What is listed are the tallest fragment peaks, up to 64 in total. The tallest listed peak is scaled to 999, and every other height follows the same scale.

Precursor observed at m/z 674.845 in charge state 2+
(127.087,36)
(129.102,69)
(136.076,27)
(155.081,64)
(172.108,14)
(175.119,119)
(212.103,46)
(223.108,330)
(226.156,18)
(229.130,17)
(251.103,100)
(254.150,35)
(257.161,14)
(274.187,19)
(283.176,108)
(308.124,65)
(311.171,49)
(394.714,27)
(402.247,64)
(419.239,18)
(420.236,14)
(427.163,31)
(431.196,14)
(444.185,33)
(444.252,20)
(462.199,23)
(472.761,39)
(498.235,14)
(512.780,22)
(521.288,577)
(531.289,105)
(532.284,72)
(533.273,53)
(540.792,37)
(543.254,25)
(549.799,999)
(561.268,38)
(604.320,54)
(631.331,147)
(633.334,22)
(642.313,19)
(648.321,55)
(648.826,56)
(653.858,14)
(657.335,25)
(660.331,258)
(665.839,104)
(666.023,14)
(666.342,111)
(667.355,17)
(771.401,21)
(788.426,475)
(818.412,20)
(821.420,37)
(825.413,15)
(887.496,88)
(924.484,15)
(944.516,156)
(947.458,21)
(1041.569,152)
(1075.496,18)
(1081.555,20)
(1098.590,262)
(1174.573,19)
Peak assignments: 175.119 (y1 +R) | 274.187 (y2 +V) | 402.247 (y3 +Q) | 531.289 (y4 +E) | 660.331 (y5 +E) | 788.426 (y6 +K) | 394.714 (y6 2+) | 887.496 (y7 +V) | 444.252 (y7 2+) | 944.516 (y8 +G) | 472.761 (y8 2+) | 1041.569 (y9 +P) | 521.288 (y9 2+) | 1098.590 (y10 +G) | 549.799 (y10 2+) | 631.331 (y11 2+ +Y) | 251.103 (b2 +SY) | 308.124 (b3 +G) | 462.199 (b5 +PG) | 561.268 (b6 +V) | 818.412 (b8 +KE) | 1075.496 (b10 +EQ) | 1174.573 (b11 +V) | 257.161 (y2-NH3) | 771.401 (y6-NH3) | 512.780 (y9-NH3 2+) | 1081.555 (y10-NH3) | 540.792 (y10-H2O 2+) | 444.185 (b5-H2O) | 543.254 (b6-H2O) | 223.108 (a2) | 533.273 (a6) | 665.839 (precursor-H2O 2+) | 127.087 (int. GP-CO) | 155.081 (int. GP) | 212.103 (int. GPG) | 254.150 (int. PGV) | 311.171 (int. GPGV) | 136.076 (imm. Y) | 666.342 (precursor-H2O 2+ 13C)
Top hit: SYGPGVKEEQVR, probability 99%
Modifications: none
Formula: C58H93N17O20
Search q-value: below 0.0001
From protein: Uncharacterized protein (Amuc_1411, B2UKW1)
Residues: 114-125
Protein's organism: Akkermansia muciniphila
Precursor neutral mass: 1347.675 Da
Residues whose order the peaks leave open: none

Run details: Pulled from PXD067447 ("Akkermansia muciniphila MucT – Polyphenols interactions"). Species sampled: Akkermansia muciniphila ATCC BAA-835. Proteins were cut into peptides with trypsin. MS instrument: Orbitrap Exploris 480 | fragmentation: HCD.